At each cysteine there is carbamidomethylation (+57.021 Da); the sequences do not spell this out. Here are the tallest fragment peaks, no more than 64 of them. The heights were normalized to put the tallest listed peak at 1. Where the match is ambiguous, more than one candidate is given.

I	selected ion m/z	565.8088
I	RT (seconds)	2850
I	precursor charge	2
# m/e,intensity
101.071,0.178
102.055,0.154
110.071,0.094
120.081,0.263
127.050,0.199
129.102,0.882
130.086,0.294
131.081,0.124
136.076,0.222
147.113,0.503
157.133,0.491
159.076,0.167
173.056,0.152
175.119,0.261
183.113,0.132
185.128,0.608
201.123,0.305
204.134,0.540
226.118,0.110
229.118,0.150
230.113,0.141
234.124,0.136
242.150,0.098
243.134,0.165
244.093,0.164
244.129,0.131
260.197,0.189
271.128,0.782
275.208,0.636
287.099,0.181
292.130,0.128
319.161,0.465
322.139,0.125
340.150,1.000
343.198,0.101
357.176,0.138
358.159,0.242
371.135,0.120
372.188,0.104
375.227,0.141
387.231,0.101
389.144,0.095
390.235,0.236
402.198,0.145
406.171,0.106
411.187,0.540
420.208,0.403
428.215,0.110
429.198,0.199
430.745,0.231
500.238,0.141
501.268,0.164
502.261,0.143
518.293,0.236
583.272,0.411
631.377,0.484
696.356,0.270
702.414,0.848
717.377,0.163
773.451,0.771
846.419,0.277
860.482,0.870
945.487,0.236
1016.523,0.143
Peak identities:
- 147.113: y_1 +K
- 275.208: y_2 +K
- 390.235: y_3 +D
- 518.293: y_4 +Q
- 631.377: y_5 +L
- 702.414: y_6 +A
- 773.451: y_7 +A
- 387.231: y_7++
- 860.482: y_8 +S
- 430.745: y_8++
- 271.128: b_2 +(fo)-EL
- 358.159: b_3 +S
- 429.198: b_4 +A
- 500.238: b_5 +A
- 129.102: y_1-H2O
- 130.086: y_1-NH3
- 501.268: y_4-NH3
- 343.198: y_6-NH3++
- 340.150: b_3-H2O
- 411.187: b_4-H2O
- 243.134: a_2
- 131.081: internal SA-CO
- 157.133: internal AL-CO
- 159.076: internal SA
- 183.113: internal LS-H2O
- 185.128: internal AL
- 201.123: internal LS
- 230.113: internal SAA
- 242.150: internal LQ
- 244.093: internal QD
- 244.129: internal DK
- 357.176: internal LQD
- 372.188: internal QDK
- 428.215: internal ALQD
- 101.071: imm. Q
- 102.055: imm. E
Candidate: (fo)-ELSAALQDKK
How sure: fairly high
Formula: C48H83N13O18
Mass error: +4.5 ppm
Bond coverage: 8 of 9
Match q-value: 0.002
Protein match: Nuclear mitotic apparatus protein 1 (NUMA1, Q14980)
Protein positions: 365-374
Taxon: Homo sapiens
Observed mass: 1129.603 Da
Order not fixed by the main ion series: E1-L2

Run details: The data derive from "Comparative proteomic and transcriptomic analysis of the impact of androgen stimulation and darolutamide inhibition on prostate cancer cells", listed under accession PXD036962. Sample organism: Homo sapiens. Androgen-sensitive VCaP prostate cancer cells were stimulated with the synthetic androgen R1881 and treated with the AR antagonist darolutamide, and profiled by label-free proteomics at two time points. The study compares protein responses with transcript responses to androgen stimulation and AR inhibition. Conditions of this sample: strain: VCaP; material: prostate cancer cell line. For digestion, trypsin was used. Instrument: Q Exactive Plus, HCD.